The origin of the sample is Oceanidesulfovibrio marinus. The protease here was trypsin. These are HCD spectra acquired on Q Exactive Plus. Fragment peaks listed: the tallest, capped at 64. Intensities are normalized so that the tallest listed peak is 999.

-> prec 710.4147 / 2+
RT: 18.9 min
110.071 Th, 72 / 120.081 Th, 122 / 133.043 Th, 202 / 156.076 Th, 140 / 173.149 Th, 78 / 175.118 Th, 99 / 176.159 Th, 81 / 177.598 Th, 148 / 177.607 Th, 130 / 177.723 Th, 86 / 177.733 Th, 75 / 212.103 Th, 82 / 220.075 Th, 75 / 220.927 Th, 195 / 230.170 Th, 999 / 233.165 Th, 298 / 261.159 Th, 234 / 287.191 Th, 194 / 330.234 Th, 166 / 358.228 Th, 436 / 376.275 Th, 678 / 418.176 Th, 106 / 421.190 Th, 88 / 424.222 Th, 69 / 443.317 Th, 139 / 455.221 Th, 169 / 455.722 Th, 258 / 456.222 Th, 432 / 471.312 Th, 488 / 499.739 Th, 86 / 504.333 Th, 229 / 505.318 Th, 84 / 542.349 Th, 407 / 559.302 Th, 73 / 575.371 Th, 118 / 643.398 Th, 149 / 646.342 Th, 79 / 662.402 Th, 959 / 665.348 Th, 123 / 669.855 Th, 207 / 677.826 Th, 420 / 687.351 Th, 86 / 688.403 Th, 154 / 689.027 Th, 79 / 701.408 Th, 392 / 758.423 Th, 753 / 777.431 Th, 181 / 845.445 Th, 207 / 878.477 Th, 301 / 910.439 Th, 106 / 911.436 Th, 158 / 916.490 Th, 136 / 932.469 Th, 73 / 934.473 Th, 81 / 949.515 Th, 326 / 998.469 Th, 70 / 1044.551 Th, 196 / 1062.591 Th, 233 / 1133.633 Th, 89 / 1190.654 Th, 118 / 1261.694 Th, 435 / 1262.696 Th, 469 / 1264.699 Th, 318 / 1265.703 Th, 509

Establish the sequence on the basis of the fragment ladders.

Precursor m/z = 710.4147, charge = 2+, neutral mass = 1418.815 Da.

y ions: C-terminus first, starting mass water plus a proton (19.018):
y1 376.275: +357.257 = K(+229.16)
y2 504.333: +128.058 = Q
y3 575.371: +71.038 = A
y4 662.402: +87.031 = S
y5 777.431: +115.029 = D
y6 878.477: +101.046 = T
y7 949.515: +71.038 = A
y8 1062.591: +113.076 = L/I
y9 1133.633: +71.042 = A
Beyond the last y ion, up to the whole peptide (MH+): 286.19 = G with the terminal +229.16

Reading the b ions from the N-terminus, with a proton (1.007) as the start:
b1 287.191: +286.184 = G with the terminal +229.16
b2 358.228: +71.037 = A
b3 471.312: +113.084 = L/I
b4 542.349: +71.037 = A
b5 643.398: +101.049 = T
b6 758.423: +115.025 = D
b8 916.490: +158.067 = a gap (could be A + S, or G + T, in either order)
b9 1044.551: +128.061 = Q
MH+ less water exceeds the last b ion by 357.26, corresponding to K(+229.16)

Peptide: [TMT6plex]-GALATDSAQK[TMT6plex] | calculated mass: 1418.813 Da. Note that the steps do not separate L from I.

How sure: 0.99
Assigned peaks: 230.170 = cleaved tag; 287.191 = b1; 330.234 = a2; 358.228 = b2; 376.275 = y1; 443.317 = a3; 471.312 = b3; 504.333 = y2; 542.349 = b4; 575.371 = y3; 643.398 = b5; 662.402 = y4; 701.408 = precursor-H2O(2+); 758.423 = b6; 777.431 = y5; 878.477 = y6; 916.490 = b8; 949.515 = y7; 1044.551 = b9; 1062.591 = y8; 1133.633 = y9